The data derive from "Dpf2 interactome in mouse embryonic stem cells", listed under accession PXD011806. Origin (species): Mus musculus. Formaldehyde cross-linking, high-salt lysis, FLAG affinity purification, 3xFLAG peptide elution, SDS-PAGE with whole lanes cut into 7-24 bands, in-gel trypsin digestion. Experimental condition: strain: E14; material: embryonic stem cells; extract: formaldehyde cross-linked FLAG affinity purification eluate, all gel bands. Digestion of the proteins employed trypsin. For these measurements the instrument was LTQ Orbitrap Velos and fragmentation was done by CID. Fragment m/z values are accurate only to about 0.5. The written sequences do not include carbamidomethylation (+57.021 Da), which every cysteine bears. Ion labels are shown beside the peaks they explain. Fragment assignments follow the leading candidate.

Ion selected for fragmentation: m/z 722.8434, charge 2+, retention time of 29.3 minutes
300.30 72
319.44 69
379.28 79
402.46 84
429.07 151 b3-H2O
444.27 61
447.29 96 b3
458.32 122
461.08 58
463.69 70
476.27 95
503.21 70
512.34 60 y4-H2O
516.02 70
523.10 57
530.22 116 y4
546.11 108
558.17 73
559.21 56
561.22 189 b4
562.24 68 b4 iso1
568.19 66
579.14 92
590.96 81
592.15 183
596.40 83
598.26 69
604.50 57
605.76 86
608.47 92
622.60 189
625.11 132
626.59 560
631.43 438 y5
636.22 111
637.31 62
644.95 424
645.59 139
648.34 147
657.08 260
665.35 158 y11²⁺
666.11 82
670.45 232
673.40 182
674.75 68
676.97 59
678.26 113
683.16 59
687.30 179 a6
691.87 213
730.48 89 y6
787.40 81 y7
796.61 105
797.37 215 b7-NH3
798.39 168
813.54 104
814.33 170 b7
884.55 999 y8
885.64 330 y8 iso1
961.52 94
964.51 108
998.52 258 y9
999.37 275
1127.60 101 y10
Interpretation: DW[Oxidation]ENPGVTQLNR (fairly confident)
Mods: oxidation on W2; Molecular formula: C61H93N19O22; Calculated mass: 1443.6743 Da; Error: -1.4 ppm; Bonds covered: 8 of 11; Protein match: Beta-galactosidase (lacZ, P00722); Protein positions: 16-27; Precursor neutral mass: 1443.672 Da; Order taken from the database: Q9-R12